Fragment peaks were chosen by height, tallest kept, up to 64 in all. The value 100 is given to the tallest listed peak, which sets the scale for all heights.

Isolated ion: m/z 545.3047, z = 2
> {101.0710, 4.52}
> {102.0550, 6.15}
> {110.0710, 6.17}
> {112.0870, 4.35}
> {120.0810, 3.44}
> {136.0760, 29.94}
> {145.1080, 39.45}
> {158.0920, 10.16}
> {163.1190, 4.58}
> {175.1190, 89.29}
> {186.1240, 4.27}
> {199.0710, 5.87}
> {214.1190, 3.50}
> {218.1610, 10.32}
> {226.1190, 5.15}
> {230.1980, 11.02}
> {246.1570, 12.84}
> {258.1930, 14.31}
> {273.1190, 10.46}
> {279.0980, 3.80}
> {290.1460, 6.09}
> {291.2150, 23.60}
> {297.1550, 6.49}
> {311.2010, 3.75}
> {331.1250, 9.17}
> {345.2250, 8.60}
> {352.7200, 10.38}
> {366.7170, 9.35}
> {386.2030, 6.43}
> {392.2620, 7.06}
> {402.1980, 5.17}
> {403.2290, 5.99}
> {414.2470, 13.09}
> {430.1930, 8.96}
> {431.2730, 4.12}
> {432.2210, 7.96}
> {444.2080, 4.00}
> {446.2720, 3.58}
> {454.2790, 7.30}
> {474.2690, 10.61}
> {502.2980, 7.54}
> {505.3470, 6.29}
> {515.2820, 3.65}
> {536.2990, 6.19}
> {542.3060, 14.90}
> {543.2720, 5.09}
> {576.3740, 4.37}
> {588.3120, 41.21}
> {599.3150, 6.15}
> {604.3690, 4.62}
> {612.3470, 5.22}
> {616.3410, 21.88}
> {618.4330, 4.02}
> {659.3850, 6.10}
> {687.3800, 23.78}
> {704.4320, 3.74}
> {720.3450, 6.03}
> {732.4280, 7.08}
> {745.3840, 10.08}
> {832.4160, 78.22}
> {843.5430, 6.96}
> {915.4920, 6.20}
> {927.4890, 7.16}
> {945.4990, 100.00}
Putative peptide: [+144.1021]-LSENVIDR [99%]
Chemical formula: C43[13C]3H80N13[15N]O16
Theoretical neutral mass: 1088.5948 Da
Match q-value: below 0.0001
Source protein: MICOS complex subunit Mic19 (Chchd3, Q9CRB9)
Position in protein: 28-35
Species: Mus musculus
Order not fixed by the main ion series: none
Fragment ions:
102.06	imm. E
112.09	imm. R-NH3
145.11	intact tag
158.09	y1-NH3
175.12	y1
186.12	NV-CO internal
214.12	NV internal
230.20	a1
258.19	b1
273.12	y2-NH3
290.15	y2
331.13	SEN internal
345.23	b2
386.20	y3-NH3
403.23	y3
430.19	SENV internal
446.27	a3
474.27	b3
502.30	y4
536.30	precursor-H2O 2+
588.31	b4
599.32	y5-NH3
616.34	y5
659.39	a5
687.38	b5
745.38	y6
832.42	y7
915.49	b7

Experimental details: organism=Mus musculus. Sample details: material: sperm; itraq mix: Cmtm4 knockout and wild type. The proteins were cleaved with trypsin. Acquisition was done on Q Exactive.